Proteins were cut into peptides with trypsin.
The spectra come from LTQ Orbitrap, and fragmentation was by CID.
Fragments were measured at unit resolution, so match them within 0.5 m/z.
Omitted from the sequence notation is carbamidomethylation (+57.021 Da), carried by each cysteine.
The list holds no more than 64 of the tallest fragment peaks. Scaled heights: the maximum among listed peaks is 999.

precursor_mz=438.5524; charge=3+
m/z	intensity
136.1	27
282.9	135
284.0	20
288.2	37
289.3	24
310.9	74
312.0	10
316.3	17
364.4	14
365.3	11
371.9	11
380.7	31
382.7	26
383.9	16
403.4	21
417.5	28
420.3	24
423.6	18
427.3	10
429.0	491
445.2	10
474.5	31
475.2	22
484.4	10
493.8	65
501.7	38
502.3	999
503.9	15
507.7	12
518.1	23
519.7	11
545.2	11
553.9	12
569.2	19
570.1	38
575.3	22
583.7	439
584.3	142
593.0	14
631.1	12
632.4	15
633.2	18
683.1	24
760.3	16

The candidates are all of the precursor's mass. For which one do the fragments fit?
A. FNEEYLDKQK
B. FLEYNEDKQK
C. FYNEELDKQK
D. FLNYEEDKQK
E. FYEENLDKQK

C fits best. Match counts for b and y ions: 8 for A, 4 for B, 13 for C, 4 for D and 10 for E.

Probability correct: 99%
Peak identities:
136.1: Imm-Y
282.9: a2
310.9: b2
380.7: y6^2
502.3: y8^2
518.1: y4
583.7: y9^2
584.3: b9^2
683.1: b5